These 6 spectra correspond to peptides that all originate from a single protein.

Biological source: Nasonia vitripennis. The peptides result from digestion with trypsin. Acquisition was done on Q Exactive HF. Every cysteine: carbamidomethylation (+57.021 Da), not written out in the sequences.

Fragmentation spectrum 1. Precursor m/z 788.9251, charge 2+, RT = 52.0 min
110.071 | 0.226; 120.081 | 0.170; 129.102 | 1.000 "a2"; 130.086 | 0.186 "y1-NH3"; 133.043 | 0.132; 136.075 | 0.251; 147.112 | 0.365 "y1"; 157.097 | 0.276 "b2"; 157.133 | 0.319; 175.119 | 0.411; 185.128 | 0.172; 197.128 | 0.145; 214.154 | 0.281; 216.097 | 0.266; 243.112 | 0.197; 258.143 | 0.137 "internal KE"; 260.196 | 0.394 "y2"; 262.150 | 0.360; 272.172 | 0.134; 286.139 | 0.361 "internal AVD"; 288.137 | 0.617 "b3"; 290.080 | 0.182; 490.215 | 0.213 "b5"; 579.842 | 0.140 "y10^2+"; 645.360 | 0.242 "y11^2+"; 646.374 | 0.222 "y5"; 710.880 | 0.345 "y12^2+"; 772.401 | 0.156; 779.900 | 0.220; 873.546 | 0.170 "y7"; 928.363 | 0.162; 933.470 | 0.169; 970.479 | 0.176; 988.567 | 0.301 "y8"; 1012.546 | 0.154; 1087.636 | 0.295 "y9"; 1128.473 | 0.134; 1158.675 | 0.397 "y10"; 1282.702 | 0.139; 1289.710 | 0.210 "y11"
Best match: GVMMAVDKVKEELK, probability 99%

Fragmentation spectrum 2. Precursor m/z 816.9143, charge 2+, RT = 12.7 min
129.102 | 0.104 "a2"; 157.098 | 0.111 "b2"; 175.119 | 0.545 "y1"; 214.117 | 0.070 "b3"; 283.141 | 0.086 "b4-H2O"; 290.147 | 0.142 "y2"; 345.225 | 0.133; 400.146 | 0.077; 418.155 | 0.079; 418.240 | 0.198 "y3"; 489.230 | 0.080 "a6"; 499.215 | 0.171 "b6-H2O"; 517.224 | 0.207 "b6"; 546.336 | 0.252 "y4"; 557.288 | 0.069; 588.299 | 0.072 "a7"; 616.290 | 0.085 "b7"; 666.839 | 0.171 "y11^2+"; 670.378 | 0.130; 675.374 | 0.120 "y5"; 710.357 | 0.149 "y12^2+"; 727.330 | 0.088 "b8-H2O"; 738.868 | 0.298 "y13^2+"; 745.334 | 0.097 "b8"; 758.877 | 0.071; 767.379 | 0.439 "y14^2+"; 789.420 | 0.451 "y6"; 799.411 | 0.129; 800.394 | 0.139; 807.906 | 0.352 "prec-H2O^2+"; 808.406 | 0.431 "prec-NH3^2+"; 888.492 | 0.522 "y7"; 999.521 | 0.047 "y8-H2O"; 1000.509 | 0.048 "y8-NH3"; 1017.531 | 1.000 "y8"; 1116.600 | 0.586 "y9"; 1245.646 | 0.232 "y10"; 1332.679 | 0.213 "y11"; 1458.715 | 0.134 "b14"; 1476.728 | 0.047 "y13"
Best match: VGGSSEVEVNEKKDR, probability 99%

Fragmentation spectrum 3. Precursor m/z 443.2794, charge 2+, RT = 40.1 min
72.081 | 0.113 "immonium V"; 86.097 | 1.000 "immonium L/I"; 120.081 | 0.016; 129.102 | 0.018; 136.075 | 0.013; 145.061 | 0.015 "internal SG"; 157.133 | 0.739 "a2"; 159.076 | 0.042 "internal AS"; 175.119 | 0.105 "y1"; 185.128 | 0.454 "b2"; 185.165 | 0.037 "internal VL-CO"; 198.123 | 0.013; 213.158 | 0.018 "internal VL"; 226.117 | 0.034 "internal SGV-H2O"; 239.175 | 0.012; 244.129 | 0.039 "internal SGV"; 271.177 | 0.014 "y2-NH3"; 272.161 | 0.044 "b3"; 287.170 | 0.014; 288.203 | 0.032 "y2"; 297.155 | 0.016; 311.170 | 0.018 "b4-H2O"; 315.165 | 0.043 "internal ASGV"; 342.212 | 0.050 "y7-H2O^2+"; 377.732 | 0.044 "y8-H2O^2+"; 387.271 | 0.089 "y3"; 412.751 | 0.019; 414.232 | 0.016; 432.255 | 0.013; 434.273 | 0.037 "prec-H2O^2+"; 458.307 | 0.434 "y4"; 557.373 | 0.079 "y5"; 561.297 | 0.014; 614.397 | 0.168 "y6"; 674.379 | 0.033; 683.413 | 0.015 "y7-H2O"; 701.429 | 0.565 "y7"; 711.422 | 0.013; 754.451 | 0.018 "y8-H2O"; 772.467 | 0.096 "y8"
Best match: LASGVAVLR, probability 99%

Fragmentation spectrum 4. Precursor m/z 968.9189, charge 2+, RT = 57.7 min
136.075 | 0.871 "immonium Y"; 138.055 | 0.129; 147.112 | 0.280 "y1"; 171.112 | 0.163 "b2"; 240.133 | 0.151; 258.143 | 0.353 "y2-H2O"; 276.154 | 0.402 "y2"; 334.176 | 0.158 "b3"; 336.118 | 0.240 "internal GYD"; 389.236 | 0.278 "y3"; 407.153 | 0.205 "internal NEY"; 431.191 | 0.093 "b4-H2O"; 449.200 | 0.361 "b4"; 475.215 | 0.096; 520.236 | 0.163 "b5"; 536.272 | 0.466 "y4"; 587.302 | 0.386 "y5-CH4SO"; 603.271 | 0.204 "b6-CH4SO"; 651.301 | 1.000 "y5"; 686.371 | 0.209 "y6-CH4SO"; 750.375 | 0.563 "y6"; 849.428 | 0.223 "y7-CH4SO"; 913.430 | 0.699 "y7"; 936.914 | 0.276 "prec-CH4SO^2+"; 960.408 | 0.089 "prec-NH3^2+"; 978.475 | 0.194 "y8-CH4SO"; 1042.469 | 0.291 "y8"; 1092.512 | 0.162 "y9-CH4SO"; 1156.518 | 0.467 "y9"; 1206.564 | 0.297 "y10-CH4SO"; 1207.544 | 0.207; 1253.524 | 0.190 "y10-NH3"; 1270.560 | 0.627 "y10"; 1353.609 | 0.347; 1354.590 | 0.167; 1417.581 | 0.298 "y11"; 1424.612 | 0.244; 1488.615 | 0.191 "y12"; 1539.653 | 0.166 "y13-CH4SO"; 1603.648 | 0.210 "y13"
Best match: LGYDAM[Oxidation]NNEYVDM[Oxidation]IEK, probability 99%

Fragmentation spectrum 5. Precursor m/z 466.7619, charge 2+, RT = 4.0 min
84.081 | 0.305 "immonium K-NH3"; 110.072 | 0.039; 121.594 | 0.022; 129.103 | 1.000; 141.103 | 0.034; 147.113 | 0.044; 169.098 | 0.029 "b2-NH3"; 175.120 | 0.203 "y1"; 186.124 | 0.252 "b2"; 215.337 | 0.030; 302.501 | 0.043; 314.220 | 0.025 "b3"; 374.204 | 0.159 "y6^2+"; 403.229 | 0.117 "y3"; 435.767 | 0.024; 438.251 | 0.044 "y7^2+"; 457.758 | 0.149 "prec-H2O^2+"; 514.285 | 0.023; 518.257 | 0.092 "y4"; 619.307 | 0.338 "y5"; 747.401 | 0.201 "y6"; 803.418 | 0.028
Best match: GKKTDIDR, probability 99%

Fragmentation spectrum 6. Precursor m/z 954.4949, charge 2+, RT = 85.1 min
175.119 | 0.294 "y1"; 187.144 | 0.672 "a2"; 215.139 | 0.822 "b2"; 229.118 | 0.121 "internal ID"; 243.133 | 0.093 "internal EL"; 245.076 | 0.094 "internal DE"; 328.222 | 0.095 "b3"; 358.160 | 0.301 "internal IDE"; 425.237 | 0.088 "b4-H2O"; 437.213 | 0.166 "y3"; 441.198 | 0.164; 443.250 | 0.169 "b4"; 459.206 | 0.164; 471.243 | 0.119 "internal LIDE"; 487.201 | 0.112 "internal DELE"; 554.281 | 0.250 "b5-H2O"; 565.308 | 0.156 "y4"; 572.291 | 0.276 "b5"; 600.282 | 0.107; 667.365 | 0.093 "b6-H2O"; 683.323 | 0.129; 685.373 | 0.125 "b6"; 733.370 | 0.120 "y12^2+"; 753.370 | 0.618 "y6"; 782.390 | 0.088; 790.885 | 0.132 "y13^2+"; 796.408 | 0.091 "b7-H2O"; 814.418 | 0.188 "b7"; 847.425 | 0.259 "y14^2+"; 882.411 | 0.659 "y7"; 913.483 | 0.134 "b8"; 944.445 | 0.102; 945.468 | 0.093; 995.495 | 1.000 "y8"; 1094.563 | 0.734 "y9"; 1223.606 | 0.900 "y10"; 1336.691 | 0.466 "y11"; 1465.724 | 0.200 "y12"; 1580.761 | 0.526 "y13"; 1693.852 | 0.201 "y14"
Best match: TLIDELEVIEGMKFDR, probability 99%

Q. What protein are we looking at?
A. Heat shock protein 60 (100114031, A0A7M7G1E7).

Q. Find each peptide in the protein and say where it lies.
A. GVMMAVDKVKEELK (140-153), TLIDELEVIEGMKFDR (203-218), GKKTDIDR (359-366), LASGVAVLR (394-402), VGGSSEVEVNEKKDR (403-417), LGYDAMNNEYVDMIEK (496-511).

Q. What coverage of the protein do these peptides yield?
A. 14% coverage, from 78 of 572 residues.